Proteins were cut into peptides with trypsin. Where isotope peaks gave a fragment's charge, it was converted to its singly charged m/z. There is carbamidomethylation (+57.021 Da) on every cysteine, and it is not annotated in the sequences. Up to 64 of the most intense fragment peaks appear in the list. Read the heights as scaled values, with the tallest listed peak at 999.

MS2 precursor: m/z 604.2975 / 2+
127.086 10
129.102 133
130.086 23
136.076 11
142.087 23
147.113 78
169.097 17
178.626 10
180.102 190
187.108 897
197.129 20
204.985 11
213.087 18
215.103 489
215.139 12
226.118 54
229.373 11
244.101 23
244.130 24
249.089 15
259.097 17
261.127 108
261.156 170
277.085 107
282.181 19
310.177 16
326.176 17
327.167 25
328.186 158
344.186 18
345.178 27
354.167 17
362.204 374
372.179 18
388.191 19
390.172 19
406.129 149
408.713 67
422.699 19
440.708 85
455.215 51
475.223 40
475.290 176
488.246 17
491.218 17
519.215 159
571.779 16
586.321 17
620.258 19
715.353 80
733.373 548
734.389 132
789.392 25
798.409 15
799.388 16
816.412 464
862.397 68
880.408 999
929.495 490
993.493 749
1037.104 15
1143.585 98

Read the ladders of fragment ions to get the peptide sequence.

The precursor is at m/z 604.2975, its charge is 2+, and its neutral mass is 1206.580 Da.

The y series goes from the C-terminus, and its starting value is water plus a proton (19.018):
y1 147.113: +128.095 = K
y2 261.156: +114.043 = N
y3 362.204: +101.048 = T
y4 475.290: +113.086 = L/I
y6 733.373: +258.083 = tentatively E + E
y7 880.408: +147.035 = M(+15.99)
y8 993.493: +113.085 = L/I
Last y -> MH+ (whole peptide): 214.09 = a gap that could be D + V

In the b series, reading runs from the N-terminus and begins at a proton (1.007):
b2 215.103: +214.096 = a gap that could be D + V
b3 328.186: +113.083 = L/I
b4 475.223: +147.037 = M(+15.99)

So far the sequence reads [gap 214.096]LM(+15.99)[gap 258.083]LTNK, with masses in place of the unread parts. L = Leu or Ile.

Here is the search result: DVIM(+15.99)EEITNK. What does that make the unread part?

The gap of 214.096 is DV, calculated 214.095.
The gap of 258.083 is EE, calculated 258.085.
Peptide mass: 1206.580 Da (calculated).

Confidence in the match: 99%
Ion assignments:
m/z 129.102: y1-H2O
m/z 130.086: y1-NH3
m/z 147.113: y1
m/z 187.108: a2
m/z 197.129: int. IT-H2O
m/z 215.103: b2
m/z 215.139: int. IT
m/z 244.130: y2-NH3
m/z 249.089: int. M(+15.99)E-CO
m/z 261.127: int. IM(+15.99)
m/z 261.156: y2
m/z 277.085: int. M(+15.99)E
m/z 310.177: b3-H2O
m/z 328.186: b3
m/z 345.178: y3-NH3
m/z 354.167: int. EEI-H2O
m/z 362.204: y3
m/z 372.179: int. EEI
m/z 390.172: int. IM(+15.99)E
m/z 406.129: int. M(+15.99)EE
m/z 440.708: y7++
m/z 475.223: b4
m/z 475.290: y4
m/z 488.246: y8-H2O++
m/z 519.215: int. IM(+15.99)EE
m/z 586.321: y5-H2O
m/z 733.373: y6
m/z 816.412: y7-CH4SO
m/z 862.397: y7-H2O
m/z 880.408: y7
m/z 929.495: y8-CH4SO
m/z 993.493: y8